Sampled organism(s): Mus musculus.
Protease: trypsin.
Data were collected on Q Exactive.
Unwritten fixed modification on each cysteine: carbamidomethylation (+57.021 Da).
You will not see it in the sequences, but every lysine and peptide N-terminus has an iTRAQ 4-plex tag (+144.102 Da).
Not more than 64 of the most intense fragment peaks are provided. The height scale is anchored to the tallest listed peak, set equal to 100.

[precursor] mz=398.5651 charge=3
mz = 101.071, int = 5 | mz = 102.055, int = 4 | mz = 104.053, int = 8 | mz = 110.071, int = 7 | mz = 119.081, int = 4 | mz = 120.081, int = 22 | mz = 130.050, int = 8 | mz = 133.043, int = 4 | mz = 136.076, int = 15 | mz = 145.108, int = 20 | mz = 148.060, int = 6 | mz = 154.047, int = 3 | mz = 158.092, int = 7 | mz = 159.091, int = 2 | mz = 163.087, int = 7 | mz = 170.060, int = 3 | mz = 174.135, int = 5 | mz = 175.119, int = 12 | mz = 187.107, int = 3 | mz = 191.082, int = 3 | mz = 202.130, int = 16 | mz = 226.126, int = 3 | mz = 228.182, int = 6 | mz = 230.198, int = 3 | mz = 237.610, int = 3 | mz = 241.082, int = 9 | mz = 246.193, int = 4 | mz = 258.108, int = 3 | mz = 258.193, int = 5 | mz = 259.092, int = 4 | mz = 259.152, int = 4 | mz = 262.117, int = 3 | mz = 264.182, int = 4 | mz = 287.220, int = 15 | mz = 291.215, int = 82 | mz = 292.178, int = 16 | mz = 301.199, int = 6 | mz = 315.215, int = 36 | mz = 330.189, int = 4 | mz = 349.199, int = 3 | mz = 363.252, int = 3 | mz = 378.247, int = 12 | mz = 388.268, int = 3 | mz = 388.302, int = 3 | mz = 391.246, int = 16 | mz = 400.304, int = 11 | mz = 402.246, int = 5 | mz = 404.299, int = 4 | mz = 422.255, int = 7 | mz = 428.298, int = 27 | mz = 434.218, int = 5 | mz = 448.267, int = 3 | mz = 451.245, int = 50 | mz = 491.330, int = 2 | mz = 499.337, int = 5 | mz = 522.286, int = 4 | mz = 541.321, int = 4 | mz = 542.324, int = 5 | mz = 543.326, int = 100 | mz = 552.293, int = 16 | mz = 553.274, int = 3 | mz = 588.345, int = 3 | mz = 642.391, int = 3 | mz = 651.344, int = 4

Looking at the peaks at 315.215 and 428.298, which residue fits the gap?
Difference 113.083, in line with leucine or isoleucine (L/I) (residue mass 113.084).

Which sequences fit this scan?
* GLLDVTCK, probability 0.99

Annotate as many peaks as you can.
| m/z | ion |
|---|---|
| 133.043 | Imm-C(cam) |
| 145.108 | intact tag |
| 174.135 | a(1) |
| 202.130 | b(1) |
| 226.126 | y(2) 2+ |
| 287.220 | a(2) |
| 291.215 | y(1) |
| 315.215 | b(2) |
| 400.304 | a(3) |
| 428.298 | b(3) |
| 434.218 | y(2)-NH3 |
| 451.245 | y(2) |
| 543.326 | b(4) |
| 552.293 | y(3) |
| 642.391 | b(5) |

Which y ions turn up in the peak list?
y1, y2 and y3.